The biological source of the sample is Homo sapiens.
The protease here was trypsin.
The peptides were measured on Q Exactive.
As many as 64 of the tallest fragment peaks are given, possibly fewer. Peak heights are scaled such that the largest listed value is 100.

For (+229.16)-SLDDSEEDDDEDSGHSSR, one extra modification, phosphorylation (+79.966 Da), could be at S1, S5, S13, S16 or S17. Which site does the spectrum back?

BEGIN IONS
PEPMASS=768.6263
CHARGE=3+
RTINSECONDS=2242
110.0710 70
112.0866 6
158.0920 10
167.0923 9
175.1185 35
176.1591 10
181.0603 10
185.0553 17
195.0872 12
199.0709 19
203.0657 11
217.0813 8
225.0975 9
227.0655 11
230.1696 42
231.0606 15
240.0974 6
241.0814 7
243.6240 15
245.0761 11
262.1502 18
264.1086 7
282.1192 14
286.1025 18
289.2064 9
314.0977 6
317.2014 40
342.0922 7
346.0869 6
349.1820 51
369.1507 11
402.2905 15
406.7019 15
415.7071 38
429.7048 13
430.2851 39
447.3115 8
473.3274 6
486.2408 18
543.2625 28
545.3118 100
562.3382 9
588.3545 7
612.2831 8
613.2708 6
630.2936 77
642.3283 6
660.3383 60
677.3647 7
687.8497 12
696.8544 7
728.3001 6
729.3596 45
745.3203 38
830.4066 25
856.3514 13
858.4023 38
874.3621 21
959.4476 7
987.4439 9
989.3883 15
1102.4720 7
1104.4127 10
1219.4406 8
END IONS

When tested against b1 at 317.2014, b3 at 545.3118 and b4 at 660.3383, the placement at S5 holds and the placement at S1 does not. The modification must be on S5, not on S13, to fit y6 at 630.2936, y7 at 745.3203 and y8 at 874.3621. There is a fit between y3 at 349.1820, y6 at 630.2936 and y7 at 745.3203 and S5, and none between y3 at 349.1820, y6 at 630.2936 and y7 at 745.3203 and S16. Site: S5. Peptide: (+229.16)-SLDDS(+79.97)EEDDDEDSGHSSR.

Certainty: confident, 99%
Matched peaks: b3 at 545.3118 | y6 at 630.2936 | immonium H at 110.0710 | b4 at 660.3383 | y3 at 349.1820 | b5-H3PO4 at 729.3596 | cleaved tag at 230.1696 | b1 at 317.2014 | b2 at 430.2851 | b6-H3PO4 at 858.4023 | y7 at 745.3203 | y1 at 175.1185 | y5 at 543.2625 | y8 at 874.3621 | y2 at 262.1502 | y4 at 486.2408 | DS-H2O internal at 185.0553 | a2 at 402.2905 | y9 at 989.3883 | y4^2+ at 243.6240 | DD internal at 231.0606 | SGH internal at 282.1192 | y8-H2O at 856.3514 | GH internal at 195.0872 | SGHS internal at 369.1507 | ED-H2O internal at 227.0655 | DS internal at 203.0657 | ED internal at 245.0761 | y1-NH3 at 158.0920 | y10 at 1104.4127 | HS internal at 225.0975 | b7-H3PO4 at 987.4439 | a1 at 289.2064 | GH-CO internal at 167.0923 | ED-CO internal at 217.0813 | y6-H2O at 612.2831 | y11 at 1219.4406 | SGH-H2O internal at 264.1086 | b8-H3PO4 at 1102.4720 | b4-H2O at 642.3283 | immonium R-NH3 at 112.0866 | DDD internal at 346.0869 | y6-NH3 at 613.2708 | y7-NH3 at 728.3001